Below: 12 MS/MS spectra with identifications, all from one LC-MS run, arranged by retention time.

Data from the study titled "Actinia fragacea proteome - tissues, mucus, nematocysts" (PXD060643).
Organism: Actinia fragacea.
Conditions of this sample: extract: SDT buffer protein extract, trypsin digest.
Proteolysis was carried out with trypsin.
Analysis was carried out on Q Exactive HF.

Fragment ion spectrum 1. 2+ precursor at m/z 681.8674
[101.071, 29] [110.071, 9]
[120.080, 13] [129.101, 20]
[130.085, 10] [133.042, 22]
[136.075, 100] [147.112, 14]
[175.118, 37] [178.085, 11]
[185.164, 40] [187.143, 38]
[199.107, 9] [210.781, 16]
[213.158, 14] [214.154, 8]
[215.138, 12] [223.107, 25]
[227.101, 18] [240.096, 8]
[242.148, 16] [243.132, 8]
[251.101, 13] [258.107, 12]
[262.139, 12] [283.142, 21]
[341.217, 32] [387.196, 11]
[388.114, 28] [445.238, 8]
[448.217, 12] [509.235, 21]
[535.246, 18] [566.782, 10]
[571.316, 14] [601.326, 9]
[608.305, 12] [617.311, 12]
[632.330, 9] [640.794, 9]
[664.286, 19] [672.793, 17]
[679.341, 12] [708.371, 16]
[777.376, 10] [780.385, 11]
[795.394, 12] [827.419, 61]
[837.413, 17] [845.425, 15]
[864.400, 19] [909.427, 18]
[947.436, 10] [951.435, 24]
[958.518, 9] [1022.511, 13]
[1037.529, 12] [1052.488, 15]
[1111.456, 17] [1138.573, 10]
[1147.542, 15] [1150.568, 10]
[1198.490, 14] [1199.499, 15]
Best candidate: VIQLETAVGSAM(+15.99)K
Match confidence: 99%
Bond coverage: 9 of 12
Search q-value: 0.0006
Precursor neutral mass: 1361.720 Da
Fragment matches: Imm-Q = 101.07, y1-H2O+ = 129.10, y1-NH3+ = 130.09, y1+ = 147.11, a2+ = 185.16, b2+ = 213.16, b3+ = 341.22, y5-CH4SO+ = 445.24, y5+ = 509.24, y11-H2O++ = 566.78, y6+ = 608.31, y12++ = 632.33, y7+ = 679.34, y8+ = 780.39, y9-CH4SO+ = 845.43, y9+ = 909.43, y10-CH4SO+ = 958.52, y10+ = 1022.51, y11+ = 1150.57

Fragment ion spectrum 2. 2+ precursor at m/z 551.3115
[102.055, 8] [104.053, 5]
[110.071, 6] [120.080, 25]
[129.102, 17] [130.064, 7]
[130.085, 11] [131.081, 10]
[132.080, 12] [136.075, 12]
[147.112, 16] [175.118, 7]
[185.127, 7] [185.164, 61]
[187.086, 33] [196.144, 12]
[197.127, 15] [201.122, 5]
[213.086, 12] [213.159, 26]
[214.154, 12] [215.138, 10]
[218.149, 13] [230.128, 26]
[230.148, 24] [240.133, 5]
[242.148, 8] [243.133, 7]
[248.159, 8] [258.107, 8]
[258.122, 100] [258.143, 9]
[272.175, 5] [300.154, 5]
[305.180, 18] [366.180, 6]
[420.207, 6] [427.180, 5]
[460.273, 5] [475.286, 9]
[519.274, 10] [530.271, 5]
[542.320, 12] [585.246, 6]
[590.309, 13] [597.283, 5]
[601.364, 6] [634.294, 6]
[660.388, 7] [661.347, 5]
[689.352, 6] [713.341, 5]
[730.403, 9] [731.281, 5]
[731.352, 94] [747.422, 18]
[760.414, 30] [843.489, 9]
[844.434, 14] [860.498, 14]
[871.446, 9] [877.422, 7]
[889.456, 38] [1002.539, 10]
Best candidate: VLEGLDNLTK
Match confidence: 99%
Bond coverage: 7 of 9
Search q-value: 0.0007
Precursor neutral mass: 1100.608 Da
Fragment matches: Imm-E = 102.06, y1-H2O+ = 129.10, y1-NH3+ = 130.09, y1+ = 147.11, a2+ = 185.16, b2+ = 213.16, y2-H2O+ = 230.15, y2+ = 248.16, internal LEG = 300.15, y4+ = 475.29, y5+ = 590.31, y7+ = 760.41, y8-H2O+ = 871.45, y8+ = 889.46, y9+ = 1002.54
Likely interfering peptide: AWIPDVDGTK, 2+, precursor 551.28. Ions: b2+ = 258.12, y3+ = 305.18, y4+ = 420.21, y5+ = 519.27, y7+ = 731.35, y8+ = 844.43

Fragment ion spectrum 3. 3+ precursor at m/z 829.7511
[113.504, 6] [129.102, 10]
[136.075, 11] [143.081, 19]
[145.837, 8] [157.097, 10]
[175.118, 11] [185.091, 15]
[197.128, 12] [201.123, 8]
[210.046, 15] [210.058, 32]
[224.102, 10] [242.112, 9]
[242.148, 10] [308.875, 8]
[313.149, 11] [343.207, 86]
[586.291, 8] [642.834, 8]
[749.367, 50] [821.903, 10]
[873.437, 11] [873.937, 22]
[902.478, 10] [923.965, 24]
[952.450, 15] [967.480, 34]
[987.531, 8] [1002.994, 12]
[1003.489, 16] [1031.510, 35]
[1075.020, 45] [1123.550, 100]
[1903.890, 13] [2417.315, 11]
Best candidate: AAVPSGASTGIYEALELRDQDPAR
Match confidence: 90%
Bond coverage: 11 of 23
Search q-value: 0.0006
Precursor neutral mass: 2486.231 Da
Fragment matches: Imm-Y = 136.08, b2+ = 143.08, internal PS-CO = 157.10, y1+ = 175.12, internal PS = 185.09, internal VP = 197.13, internal PSG-H2O = 224.10, internal PSG = 242.11, b3+ = 242.15, internal PSGA = 313.15, y3+ = 343.21, y5+ = 586.29, y21+++ = 749.37, y15++ = 873.44, y15++ isotope = 873.94, y16++ = 923.97, y17++ = 967.48, y18++ = 1002.99, y18++ isotope = 1003.49, y19++ = 1031.51, y20++ = 1075.02, y21++ = 1123.55

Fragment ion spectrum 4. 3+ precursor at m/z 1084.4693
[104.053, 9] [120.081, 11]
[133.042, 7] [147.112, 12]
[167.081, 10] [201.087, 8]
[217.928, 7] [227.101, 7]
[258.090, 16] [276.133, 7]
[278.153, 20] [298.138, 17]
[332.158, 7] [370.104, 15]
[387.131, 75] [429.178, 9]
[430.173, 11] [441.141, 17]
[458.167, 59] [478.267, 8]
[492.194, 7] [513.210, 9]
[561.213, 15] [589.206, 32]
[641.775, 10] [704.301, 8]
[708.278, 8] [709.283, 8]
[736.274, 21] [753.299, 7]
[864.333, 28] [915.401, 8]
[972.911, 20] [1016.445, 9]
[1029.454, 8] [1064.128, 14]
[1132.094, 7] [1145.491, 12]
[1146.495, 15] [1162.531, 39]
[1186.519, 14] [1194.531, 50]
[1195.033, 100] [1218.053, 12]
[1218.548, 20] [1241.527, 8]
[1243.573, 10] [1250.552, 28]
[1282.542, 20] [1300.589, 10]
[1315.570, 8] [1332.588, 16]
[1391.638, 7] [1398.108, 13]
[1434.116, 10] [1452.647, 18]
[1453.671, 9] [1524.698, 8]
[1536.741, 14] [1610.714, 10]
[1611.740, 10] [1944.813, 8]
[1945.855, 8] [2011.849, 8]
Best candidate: C(+57.02)PEAMFQPSFLGM(+15.99)ESAGIHETC(+57.02)YNSIMK
Match confidence: 99%
Bond coverage: 15 of 27
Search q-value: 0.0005
Precursor neutral mass: 3250.386 Da
Fragment matches: Imm-M = 104.05, Imm-F = 120.08, a1+ = 133.04, y1+ = 147.11, internal EA = 201.09, internal PE = 227.10, b2+ = 258.09, internal FQ = 276.13, y2+ = 278.15, internal PEA = 298.14, internal PSF = 332.16, b3+ = 387.13, internal PEAM = 429.18, a4+ = 430.17, b4+ = 458.17, y4+ = 478.27, a5+ = 561.21, b5+ = 589.21, y10++ = 641.78, internal PEAMFQ = 704.30, a6+ = 708.28, b6+ = 736.27, b7+ = 864.33, y7+ = 915.40, y8+ = 1016.45, y9+ = 1145.49, y9+ isotope = 1146.50, y21-CH4SO++ = 1162.53, y21++ = 1194.53, y21++ isotope = 1195.03, y10+ = 1282.54, y12+ = 1452.65, y14+ = 1610.71

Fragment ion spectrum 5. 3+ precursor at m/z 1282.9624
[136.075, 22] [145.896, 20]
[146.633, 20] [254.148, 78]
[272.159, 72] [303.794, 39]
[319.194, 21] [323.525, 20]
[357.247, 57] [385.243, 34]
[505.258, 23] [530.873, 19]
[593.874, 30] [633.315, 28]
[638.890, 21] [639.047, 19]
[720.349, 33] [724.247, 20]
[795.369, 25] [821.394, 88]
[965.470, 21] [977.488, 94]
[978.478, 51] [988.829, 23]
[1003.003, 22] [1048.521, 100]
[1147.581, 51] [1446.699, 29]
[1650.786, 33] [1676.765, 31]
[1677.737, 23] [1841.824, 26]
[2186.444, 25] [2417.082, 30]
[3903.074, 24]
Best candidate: LSAIYGGTYMLDKPVEGIVYDDNGQVAGVTSQGETAK
Match confidence: 90%
Bond coverage: 12 of 36
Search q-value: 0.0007
Precursor neutral mass: 3845.865 Da
Fragment matches: Imm-Y = 136.08, b3-H2O+ = 254.15, b3+ = 272.16, y3+ = 319.19, a4+ = 357.25, b4+ = 385.24, y5+ = 505.26, y6+ = 633.32, y7+ = 720.35, y8+ = 821.39, y10+ = 977.49, y11+ = 1048.52, y12+ = 1147.58, y15+ = 1446.70, y17+ = 1676.77

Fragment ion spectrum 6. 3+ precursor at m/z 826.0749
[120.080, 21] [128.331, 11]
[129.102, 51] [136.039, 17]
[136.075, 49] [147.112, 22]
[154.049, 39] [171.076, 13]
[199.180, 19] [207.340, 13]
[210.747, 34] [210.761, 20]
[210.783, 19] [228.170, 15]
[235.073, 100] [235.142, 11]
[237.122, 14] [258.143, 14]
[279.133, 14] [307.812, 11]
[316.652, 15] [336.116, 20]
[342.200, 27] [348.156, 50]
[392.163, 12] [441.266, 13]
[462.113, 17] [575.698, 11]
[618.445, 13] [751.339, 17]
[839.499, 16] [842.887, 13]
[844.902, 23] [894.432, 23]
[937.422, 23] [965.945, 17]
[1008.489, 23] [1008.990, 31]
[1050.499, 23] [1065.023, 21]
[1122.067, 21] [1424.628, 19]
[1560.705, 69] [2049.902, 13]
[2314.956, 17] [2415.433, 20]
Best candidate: SM(+15.99)IILDVKPWDDETDLAEIEK
Match confidence: 90%
Bond coverage: 7 of 20
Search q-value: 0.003
Precursor neutral mass: 2475.203 Da
Fragment matches: y1-H2O+ = 129.10, y1+ = 147.11, b2-CH4SO+ = 171.08, b2+ = 235.07, y2-H2O+ = 258.14, internal ILD = 342.20, b3+ = 348.16, internal ILDV = 441.27, y14++ = 844.90, y15++ = 894.43, y17++ = 1008.49, y17++ isotope = 1008.99, y18++ = 1065.02, y13+ = 1560.71

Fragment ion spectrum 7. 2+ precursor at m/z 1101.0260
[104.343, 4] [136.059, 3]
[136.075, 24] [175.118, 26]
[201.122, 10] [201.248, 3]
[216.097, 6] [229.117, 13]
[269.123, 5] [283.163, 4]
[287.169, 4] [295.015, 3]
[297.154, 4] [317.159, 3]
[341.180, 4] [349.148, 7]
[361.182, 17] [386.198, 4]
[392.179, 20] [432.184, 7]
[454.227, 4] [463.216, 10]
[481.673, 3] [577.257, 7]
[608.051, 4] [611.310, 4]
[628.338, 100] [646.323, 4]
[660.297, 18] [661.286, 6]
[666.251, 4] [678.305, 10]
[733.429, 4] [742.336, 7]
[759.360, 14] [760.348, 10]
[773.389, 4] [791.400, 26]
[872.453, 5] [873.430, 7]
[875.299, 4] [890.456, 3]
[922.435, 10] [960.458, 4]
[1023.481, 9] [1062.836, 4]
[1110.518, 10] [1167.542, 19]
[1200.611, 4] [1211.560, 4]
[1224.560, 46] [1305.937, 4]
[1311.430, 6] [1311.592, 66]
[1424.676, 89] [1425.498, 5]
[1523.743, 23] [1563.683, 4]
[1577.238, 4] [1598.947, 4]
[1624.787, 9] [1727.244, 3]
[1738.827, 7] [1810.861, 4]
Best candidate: DLYANTVLSGGSTMYPGIADR
Match confidence: 99%
Bond coverage: 16 of 20
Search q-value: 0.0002
Precursor neutral mass: 2200.037 Da
Fragment matches: Imm-Y = 136.08, y1+ = 175.12, a2+ = 201.12, internal NT = 216.10, b2+ = 229.12, internal YAN = 349.15, y3+ = 361.18, internal ANTV = 386.20, b3+ = 392.18, internal PGIAD = 454.23, b4+ = 463.22, b5+ = 577.26, y6-NH3+ = 611.31, y6+ = 628.34, b6-H2O+ = 660.30, b6+ = 678.31, b7-H2O+ = 759.36, b7-NH3+ = 760.35, y7-H2O+ = 773.39, y7+ = 791.40, b8-H2O+ = 872.45, b8-NH3+ = 873.43, b8+ = 890.46, y8+ = 922.44, b9-NH3+ = 960.46, y9+ = 1023.48, y10+ = 1110.52, y11+ = 1167.54, y12+ = 1224.56, y13+ = 1311.59, y14+ = 1424.68, y15+ = 1523.74, y16+ = 1624.79, y17+ = 1738.83

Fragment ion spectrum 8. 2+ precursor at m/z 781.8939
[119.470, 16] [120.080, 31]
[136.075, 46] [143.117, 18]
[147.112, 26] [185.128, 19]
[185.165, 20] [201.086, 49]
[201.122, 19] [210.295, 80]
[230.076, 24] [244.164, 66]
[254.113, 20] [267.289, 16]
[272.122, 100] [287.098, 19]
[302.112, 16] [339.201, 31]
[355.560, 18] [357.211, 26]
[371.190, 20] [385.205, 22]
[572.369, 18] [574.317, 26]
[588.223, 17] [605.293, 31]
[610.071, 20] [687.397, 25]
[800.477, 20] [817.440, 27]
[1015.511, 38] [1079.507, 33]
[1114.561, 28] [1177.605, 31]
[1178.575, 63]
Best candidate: EAAIVDM(+15.99)VLETMPK
Match confidence: 99%
Bond coverage: 8 of 13
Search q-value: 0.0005
Precursor neutral mass: 1561.773 Da
Fragment matches: y1+ = 147.11, internal AI = 185.13, b2+ = 201.09, y2+ = 244.16, b3-H2O+ = 254.11, b3+ = 272.12, a4+ = 357.21, b4+ = 385.21, y5+ = 605.29, y7+ = 817.44, y9-CH4SO+ = 1015.51, y9+ = 1079.51, y10+ = 1178.58

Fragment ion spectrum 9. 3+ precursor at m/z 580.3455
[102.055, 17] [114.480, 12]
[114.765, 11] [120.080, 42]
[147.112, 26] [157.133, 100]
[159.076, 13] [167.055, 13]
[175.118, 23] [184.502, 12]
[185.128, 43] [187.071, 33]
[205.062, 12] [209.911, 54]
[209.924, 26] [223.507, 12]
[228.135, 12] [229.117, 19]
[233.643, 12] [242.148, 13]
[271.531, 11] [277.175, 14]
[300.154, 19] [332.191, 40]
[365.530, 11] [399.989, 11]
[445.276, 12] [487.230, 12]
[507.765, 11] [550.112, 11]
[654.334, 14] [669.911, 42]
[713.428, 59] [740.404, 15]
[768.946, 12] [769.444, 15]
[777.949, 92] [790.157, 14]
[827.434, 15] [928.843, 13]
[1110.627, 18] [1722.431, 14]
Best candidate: ALESPVRPFLAILGGAK
Match confidence: 90%
Bond coverage: 7 of 16
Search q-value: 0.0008
Precursor neutral mass: 1738.015 Da
Fragment matches: Imm-E = 102.06, Imm-F = 120.08, y1+ = 147.11, a2+ = 157.13, b2+ = 185.13, internal LGG = 228.14, y4+ = 332.19, y5+ = 445.28, y13++ = 669.91, y14++ = 713.43, y15-H2O++ = 768.95, y15-NH3++ = 769.44, y15++ = 777.95, b10+ = 1110.63

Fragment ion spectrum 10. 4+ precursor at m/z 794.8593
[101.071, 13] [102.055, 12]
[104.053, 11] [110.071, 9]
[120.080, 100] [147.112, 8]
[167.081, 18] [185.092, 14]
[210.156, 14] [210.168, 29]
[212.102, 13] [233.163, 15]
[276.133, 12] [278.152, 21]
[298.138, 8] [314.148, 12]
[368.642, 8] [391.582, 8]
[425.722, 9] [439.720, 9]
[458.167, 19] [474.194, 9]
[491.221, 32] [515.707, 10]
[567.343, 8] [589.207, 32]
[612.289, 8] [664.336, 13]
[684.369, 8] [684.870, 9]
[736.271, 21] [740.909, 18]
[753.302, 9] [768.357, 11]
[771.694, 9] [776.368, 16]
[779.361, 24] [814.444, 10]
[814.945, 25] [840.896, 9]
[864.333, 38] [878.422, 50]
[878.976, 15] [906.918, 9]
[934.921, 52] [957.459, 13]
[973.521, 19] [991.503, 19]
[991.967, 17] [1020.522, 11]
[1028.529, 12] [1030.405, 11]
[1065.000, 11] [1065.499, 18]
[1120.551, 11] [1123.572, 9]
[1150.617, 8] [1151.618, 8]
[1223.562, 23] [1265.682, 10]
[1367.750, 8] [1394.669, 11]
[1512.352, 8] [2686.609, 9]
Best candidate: C(+57.02)PEAMFQPSFLGMESAGIHETTYNSIMK
Match confidence: 90%
Bond coverage: 12 of 27
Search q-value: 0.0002
Precursor neutral mass: 3175.408 Da
Fragment matches: Imm-Q = 101.07, Imm-E = 102.06, Imm-M = 104.05, Imm-H = 110.07, Imm-F = 120.08, y1+ = 147.11, y2+ = 278.15, internal PEA = 298.14, b4+ = 458.17, b5+ = 589.21, y10++ = 612.29, b6+ = 736.27, y21+++ = 771.69, y14++ = 776.37, y15++ = 840.90, b7+ = 864.33, y17++ = 934.92, y8+ = 957.46, b9-H2O+ = 1030.41, y19++ = 1065.00, y19++ isotope = 1065.50, y10+ = 1223.56

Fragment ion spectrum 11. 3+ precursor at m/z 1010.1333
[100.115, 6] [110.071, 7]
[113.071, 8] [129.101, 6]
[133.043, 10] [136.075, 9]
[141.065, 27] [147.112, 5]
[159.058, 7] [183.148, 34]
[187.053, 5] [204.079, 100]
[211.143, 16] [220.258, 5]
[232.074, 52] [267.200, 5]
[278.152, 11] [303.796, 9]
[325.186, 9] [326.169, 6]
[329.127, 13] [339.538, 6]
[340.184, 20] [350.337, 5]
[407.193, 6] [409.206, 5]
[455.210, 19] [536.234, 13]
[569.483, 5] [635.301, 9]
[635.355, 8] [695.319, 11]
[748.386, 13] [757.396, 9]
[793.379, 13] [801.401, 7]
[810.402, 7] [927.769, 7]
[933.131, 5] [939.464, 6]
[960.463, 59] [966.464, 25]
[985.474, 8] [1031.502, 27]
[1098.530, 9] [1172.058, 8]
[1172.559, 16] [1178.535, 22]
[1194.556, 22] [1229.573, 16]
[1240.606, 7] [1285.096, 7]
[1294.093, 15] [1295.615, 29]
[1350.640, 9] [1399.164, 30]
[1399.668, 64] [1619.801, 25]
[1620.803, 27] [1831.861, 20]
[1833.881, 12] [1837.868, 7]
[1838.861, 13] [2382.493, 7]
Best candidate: C(+57.02)APLEDFGGLHPDPNLTYAPDLVEEMK
Match confidence: 90%
Bond coverage: 18 of 26
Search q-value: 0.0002
Precursor neutral mass: 3027.378 Da
Fragment matches: Imm-H = 110.07, y1-H2O+ = 129.10, a1+ = 133.04, Imm-Y = 136.08, y1+ = 147.11, internal PL-CO = 183.15, a2+ = 204.08, internal PL = 211.14, b2+ = 232.07, y2+ = 278.15, internal PNL = 325.19, internal PDL = 326.17, b3+ = 329.13, internal PLE = 340.18, y3+ = 407.19, internal PLED = 455.21, y4+ = 536.23, y5+ = 635.30, y6+ = 748.39, y14-H2O++ = 801.40, y14++ = 810.40, y8+ = 960.46, y9+ = 1031.50, y20++ = 1098.53, y21++ = 1172.06, y21++ isotope = 1172.56, y10+ = 1194.56, y22++ = 1229.57, y23-H2O++ = 1285.10, y23++ = 1294.09, y11+ = 1295.62, y24++ = 1350.64, y25++ = 1399.16, y25++ isotope = 1399.67, y14+ = 1619.80, y14+ isotope = 1620.80, y16+ = 1831.86

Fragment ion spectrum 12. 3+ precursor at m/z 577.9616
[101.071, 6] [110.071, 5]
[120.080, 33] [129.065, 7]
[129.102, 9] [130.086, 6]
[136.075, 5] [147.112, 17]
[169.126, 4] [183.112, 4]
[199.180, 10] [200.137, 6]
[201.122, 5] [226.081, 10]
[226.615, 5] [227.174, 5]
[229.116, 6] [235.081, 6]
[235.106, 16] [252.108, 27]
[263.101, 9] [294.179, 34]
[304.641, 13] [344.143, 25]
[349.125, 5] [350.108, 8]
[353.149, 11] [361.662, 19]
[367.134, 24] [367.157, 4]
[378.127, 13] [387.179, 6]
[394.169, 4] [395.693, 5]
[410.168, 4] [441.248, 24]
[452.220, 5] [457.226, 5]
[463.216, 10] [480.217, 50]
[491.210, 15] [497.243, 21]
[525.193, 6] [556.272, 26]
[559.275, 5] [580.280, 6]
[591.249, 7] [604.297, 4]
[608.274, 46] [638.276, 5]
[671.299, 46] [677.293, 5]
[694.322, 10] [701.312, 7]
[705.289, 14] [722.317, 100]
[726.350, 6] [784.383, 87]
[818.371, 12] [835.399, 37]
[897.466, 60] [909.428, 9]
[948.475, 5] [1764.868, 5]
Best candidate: NHDLQNLLLDDFFK
Match confidence: 99%
Bond coverage: 12 of 13
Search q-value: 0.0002
Precursor neutral mass: 1730.863 Da
Fragment matches: Imm-Q = 101.07, Imm-H = 110.07, Imm-F = 120.08, y1-H2O+ = 129.10, y1-NH3+ = 130.09, y1+ = 147.11, internal LL-CO = 199.18, internal DL-CO = 201.12, internal LL = 227.17, internal DL = 229.12, b2-NH3+ = 235.08, internal DF-CO = 235.11, b2+ = 252.11, internal DF = 263.10, y2+ = 294.18, b5++ = 304.64, internal LDD = 344.14, b3-H2O+ = 349.13, b3-NH3+ = 350.11, b6-NH3++ = 353.15, b6++ = 361.66, b3+ = 367.13, internal DDF = 378.13, internal DFF = 410.17, y3+ = 441.25, a4+ = 452.22, internal LLDD = 457.23, b4+ = 480.22, internal LDDF = 491.21, internal DDFF = 525.19, y4+ = 556.27, a5+ = 580.28, b5-NH3+ = 591.25, b5+ = 608.27, y5+ = 671.30, a6+ = 694.32, b6-NH3+ = 705.29, b6+ = 722.32, y6+ = 784.38, b7-NH3+ = 818.37, b7+ = 835.40, y7+ = 897.47, b8+ = 948.48